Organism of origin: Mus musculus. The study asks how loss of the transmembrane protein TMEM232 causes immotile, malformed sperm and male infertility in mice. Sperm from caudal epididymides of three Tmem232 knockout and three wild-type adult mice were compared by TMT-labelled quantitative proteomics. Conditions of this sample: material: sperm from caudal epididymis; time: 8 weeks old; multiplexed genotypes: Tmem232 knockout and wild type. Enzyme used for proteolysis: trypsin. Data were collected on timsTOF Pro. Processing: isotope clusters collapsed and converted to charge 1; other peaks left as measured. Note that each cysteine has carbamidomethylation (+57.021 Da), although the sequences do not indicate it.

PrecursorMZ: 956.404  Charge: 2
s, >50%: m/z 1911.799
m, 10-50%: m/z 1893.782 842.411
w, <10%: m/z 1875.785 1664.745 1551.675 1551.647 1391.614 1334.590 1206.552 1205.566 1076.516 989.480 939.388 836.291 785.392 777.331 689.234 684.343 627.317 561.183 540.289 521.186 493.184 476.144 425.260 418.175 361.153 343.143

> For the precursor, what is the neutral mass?
Result 1910.793 Da; calc: (m/z − 1.00728) × 2.

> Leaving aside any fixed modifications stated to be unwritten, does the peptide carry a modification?
No.

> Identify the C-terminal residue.
Arginine (R).

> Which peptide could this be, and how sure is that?
CSLCGEESFGTGSDHLR
Estimated confidence: almost certain, 99%

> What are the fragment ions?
[(1911.799, "prec+"), (842.411, "y8+"), (1076.516, "y10+"), (1664.745, "y15+"), (1391.614, "y13+"), (684.343, "y6+"), (425.260, "y3+"), (989.480, "y9+"), (1551.647, "y14+"), (836.291, "b7+"), (785.392, "y7+"), (361.153, "b3+"), (343.143, "b3-H2O+"), (689.234, "b6-H2O+"), (1205.566, "y11+"), (540.289, "y4+"), (627.317, "y5+"), (418.175, "SLCG internal"), (1334.590, "y12+"), (521.186, "b4+"), (476.144, "CGEE internal")]